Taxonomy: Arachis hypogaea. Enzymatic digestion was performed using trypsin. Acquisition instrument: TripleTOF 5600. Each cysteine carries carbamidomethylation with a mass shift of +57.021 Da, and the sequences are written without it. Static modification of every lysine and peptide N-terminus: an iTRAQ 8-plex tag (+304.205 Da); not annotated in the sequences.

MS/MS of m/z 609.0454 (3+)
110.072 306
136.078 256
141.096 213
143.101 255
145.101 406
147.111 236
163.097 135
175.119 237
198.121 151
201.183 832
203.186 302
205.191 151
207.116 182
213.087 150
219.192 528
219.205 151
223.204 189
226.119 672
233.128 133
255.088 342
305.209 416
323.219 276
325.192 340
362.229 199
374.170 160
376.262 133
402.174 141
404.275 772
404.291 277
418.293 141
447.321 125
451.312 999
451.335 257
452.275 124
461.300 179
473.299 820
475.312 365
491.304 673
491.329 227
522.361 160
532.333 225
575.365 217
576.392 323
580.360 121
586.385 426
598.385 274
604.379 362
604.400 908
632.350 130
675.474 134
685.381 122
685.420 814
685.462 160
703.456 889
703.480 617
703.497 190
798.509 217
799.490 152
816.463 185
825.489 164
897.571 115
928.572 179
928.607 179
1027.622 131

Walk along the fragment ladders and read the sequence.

The precursor ion at m/z 609.0454 carries charge 3+, so its neutral mass is 1824.114 Da.

y ladder (C-terminus first), start = water + proton (19.018):
y1 451.312: +432.294 = K(+304.21)
y2 598.385: +147.073 = F
y3 685.420: +87.035 = S
y4 798.509: +113.089 = L/I
y5 897.571: +99.062 = V
Final y -> MH+: 927.55 = a gap, left open

b series from the N-terminal end, starting value H+ (1.007):
b1 404.275: +403.268 = V with the terminal +304.21
b2 491.304: +87.029 = S
b3 604.400: +113.096 = L/I
b4 703.456: +99.056 = V
b6 928.572: +225.116 = tentatively P + Q, order unknown

Together the steps give VSLV[225.116 Da]VLSFK, with each open stretch written as its mass. Each L may be isoleucine.

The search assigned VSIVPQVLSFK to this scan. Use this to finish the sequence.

PQ accounts for the 225.116 gap (calc. 225.111).
The whole peptide comes to 1824.133 Da, against 1824.114 measured.

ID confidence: 0.99
Annotation: intact tag (305.21), b1 (404.28), y1 (451.31), b2-18 (473.30), b2 (491.30), a3 (576.39), b3-18 (586.39), y2 (598.39), b3 (604.40), y3 (685.42), b4-18 (685.46), b4 (703.46), y4 (798.51), y5 (897.57), b6 (928.57)